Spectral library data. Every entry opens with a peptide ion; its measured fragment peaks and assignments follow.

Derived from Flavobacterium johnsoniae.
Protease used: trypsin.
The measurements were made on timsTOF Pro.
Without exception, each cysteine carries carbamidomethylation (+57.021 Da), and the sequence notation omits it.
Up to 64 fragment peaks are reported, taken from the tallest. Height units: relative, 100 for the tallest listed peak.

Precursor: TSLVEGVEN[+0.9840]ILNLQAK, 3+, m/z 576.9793
213.165/5
294.138/9
329.185/19 (y3-NH3)
342.225/5
343.688/6
346.209/6 (y3)
355.232/10
373.245/8
387.194/8
395.234/9
399.185/9
401.231/10
410.206/7
438.157/7
440.221/12
451.092/9
459.294/31 (y4)
472.331/11
488.184/12
500.274/8
512.271/14 (b5-H2O)
522.281/21
528.965/10
530.288/23 (b5)
556.311/37 (y5-NH3)
559.309/8 (a6)
567.295/12
568.710/10
569.295/12 (b6-H2O)
573.336/81 (y5)
573.808/8
575.344/11
584.303/17
587.306/11 (b6)
628.349/8
629.290/14
637.343/8
668.389/8
686.416/100 (y6)
687.386/16
689.422/7
691.848/7
698.382/8
711.363/6
724.384/8
742.363/9
744.323/8
783.476/6
799.503/18 (y7)
800.422/5
801.491/19
869.408/10
878.518/8
889.430/7
911.453/7
912.371/11
914.532/13 (y8)
930.458/46 (b9)
1026.540/8 (y9-NH3)
1037.563/8
1043.529/13 (b10)
1045.548/18
1199.671/6 (y11)
1299.158/9
Conf.: 99%

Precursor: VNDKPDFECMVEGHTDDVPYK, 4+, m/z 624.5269
323.135/10
329.142/9 (b3)
341.145/14
391.153/9
395.202/9
407.230/65 (y3)
469.200/10
489.191/9
506.301/24 (y4)
507.741/10
553.240/8 (b9²⁺)
568.241/7
603.268/9
649.236/7
652.274/8
655.243/11
669.317/20 (b6)
689.330/16
698.848/7
720.358/7
722.993/7 (y18³⁺)
732.323/8
736.354/18 (y6)
752.370/12
754.302/23
776.834/16
780.340/10
800.351/8
809.324/8
816.388/20 (b7)
837.398/24 (y7)
840.365/7 (y14²⁺)
846.378/9
849.394/12
851.432/24
885.347/9
915.400/9
962.480/7
974.458/24 (y8)
978.374/7
984.416/9
995.425/9
1031.484/58 (y9)
1051.564/9
1142.508/15 (y10-H2O)
1160.520/55 (y10)
1241.644/29
1247.564/31
1259.584/53 (y11)
1359.568/10
1371.617/8
1390.624/40 (y12)
1532.664/24 (y13-H2O)
1550.662/29 (y13)
1661.681/18 (y14-H2O)
1826.768/11 (y15)
1855.803/8
1889.815/14
2021.857/18 (y17-NH3)
2038.857/100 (y17)
2062.923/7
2166.927/16 (y18)
2377.985/21 (y20-H2O)
2396.056/27 (y20)
Conf.: 99%

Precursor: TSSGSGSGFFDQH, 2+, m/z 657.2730
267.107/7 (y2-NH3)
284.137/6 (y2)
319.129/7
373.135/4
375.150/8
399.168/9 (y3)
402.166/11 (b5-H2O)
410.175/7 (y7-H2O²⁺)
465.214/5
467.190/5 (internal GFFD)
473.698/5
475.662/5
491.203/5 (y9²⁺)
493.175/5
516.259/6
528.207/10
540.705/7
545.722/8
546.224/34 (y4)
547.236/14
563.230/16 (y11²⁺)
584.248/5
588.743/6
598.247/5 (y12-NH3²⁺)
601.780/6
604.248/5
614.352/9
615.276/6
626.255/15
635.309/7
663.318/5
693.304/19 (y5)
698.279/6
704.316/5
706.283/5
710.340/5
732.278/5
750.323/53 (y6)
775.995/4
783.338/7
794.310/4
820.332/7 (y7-NH3)
837.340/28 (y7)
855.356/7
894.375/69 (y8)
925.971/4
935.365/5
946.431/5
950.936/7
965.894/6
966.240/7
981.406/52 (y9)
1017.550/5
1020.430/10 (y10-H2O)
1022.415/5
1023.433/5
1031.418/11
1038.427/48 (y10)
1107.469/41 (y11-H2O)
1125.463/34 (y11)
1212.503/14 (y12)
1277.511/13
1295.531/54
1313.532/100 (parent)
Conf.: 99%